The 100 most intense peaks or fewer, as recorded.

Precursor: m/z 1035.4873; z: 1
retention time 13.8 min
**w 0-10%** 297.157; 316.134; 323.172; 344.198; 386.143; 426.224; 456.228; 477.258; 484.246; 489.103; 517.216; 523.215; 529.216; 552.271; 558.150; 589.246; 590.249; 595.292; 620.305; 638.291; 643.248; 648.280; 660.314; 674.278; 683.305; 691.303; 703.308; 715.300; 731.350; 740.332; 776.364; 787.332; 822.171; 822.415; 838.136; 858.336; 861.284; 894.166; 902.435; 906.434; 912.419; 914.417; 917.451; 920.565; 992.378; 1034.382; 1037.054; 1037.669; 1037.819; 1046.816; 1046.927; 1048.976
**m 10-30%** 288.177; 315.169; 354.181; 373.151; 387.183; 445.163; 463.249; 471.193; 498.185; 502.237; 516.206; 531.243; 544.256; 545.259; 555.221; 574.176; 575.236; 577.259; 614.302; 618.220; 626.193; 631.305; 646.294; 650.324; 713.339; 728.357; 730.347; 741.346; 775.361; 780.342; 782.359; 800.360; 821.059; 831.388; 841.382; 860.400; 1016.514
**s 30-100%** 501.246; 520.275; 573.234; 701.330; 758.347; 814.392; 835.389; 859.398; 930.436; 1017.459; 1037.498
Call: AEWEGKGTAS
Confidence: very strong
Other possibilities: none in contention
Modifications: none | Formula: C44H66N12O17 | Theoretical neutral mass: 1034.4669 Da | Explained intensity: 55% | Measured neutral mass: 1034.480 Da | Order not fixed by the main ion series: A1-E2, W3-E4
Annotated peaks: 463.249: y5, 520.275: y6 +G, 835.389: y8 +WE, 516.206: b4, 573.234: b5 +G, 701.330: b6 +K, 758.347: b7 +G, 859.398: b8 +T, 930.436: b9 +A, 631.305: y7-H2O, 555.221: b5-H2O, 740.332: b7-H2O, 841.382: b8-H2O, 912.419: b9-H2O, 730.347: a7, 902.435: a9, 1017.459: prec-H2O, 297.157: internal-EGK-H2O, 315.169: internal-EGK, 316.134: internal-EW, 344.198: internal-GKGT, 373.151: internal-WEG, 501.246: internal-WEGK, 517.216: b4 13C, 731.350: a7 13C, 860.400: b8 13C

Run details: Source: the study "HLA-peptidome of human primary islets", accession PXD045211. Species of origin: Homo sapiens. Experimental condition: material: pancreatic islets; clinical group: non-diabetic donor; treatment: none (untreated); extract: HLA class I-bound peptides (W6/32 immunoprecipitation). Digestion enzyme: none used. Analysis was carried out on timsTOF SCP.